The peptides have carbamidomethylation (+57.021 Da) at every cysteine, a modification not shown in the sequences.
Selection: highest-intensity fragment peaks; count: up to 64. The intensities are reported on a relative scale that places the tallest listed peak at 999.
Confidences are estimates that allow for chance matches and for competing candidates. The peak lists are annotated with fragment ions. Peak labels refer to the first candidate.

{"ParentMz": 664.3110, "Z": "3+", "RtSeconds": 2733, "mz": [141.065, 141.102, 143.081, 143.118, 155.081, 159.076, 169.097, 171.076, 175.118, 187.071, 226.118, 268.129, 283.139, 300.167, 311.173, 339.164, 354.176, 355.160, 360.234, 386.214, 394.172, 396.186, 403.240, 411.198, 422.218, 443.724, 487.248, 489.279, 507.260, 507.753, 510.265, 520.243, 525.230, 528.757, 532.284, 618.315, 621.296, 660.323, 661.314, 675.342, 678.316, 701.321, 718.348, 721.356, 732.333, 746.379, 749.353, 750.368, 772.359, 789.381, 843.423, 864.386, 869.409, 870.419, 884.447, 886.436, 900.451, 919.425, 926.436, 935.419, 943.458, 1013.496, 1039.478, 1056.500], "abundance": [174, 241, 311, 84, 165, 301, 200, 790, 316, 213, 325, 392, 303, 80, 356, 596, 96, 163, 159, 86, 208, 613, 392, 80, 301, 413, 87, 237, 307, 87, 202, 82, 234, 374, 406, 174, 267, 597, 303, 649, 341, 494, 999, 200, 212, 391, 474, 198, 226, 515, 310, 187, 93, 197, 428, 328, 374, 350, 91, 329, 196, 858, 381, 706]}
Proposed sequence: none found
Observed mass: 1989.911 Da

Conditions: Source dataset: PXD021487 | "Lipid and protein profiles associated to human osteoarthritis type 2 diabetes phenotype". The material is from Homo sapiens. Sample conditions: material: cartilage tissue; clinical group: osteoarthritis; extract: tryptic peptide digest. Digestion was done with trypsin. The instrument in this experiment was Q Exactive; ions were fragmented by HCD.